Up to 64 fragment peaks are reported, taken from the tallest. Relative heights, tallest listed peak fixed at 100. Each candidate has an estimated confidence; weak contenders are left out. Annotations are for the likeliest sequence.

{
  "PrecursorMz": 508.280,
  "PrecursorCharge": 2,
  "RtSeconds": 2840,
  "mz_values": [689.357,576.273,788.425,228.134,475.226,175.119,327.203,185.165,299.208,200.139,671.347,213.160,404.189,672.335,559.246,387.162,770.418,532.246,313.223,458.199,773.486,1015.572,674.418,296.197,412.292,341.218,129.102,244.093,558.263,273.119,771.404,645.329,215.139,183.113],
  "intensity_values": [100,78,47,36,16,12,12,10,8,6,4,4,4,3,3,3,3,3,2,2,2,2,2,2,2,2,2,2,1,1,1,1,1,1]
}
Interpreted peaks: 175.119 is y1; 404.189 is y3; 475.226 is y4; 576.273 is y5; 689.357 is y6; 788.425 is y7; 228.134 is b3; 327.203 is b4; 273.119 is y2-NH3; 387.162 is y3-NH3; 458.199 is y4-NH3; 558.263 is y5-H2O; 559.246 is y5-NH3; 671.347 is y6-H2O; 672.335 is y6-NH3; 770.418 is y7-H2O; 771.404 is y7-NH3; 200.139 is a3; 299.208 is a4; 185.165 is IV-CO internal; 213.160 is IV internal; 215.139 is IT internal
Peptide matches:
1. GGIVITANDR, probability 99%
Chemical formula: C42H74N14O15
Calculated monoisotopic mass: 1014.5458 Da
Intensity explained: 94%
Cleavages seen: 6 of 9
Precursor neutral mass: 1014.545 Da

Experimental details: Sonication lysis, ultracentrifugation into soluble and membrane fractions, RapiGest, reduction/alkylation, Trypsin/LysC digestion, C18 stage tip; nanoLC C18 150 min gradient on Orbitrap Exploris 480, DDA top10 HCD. Protease used: trypsin. Tandem mass spectra were obtained on Orbitrap Exploris 480.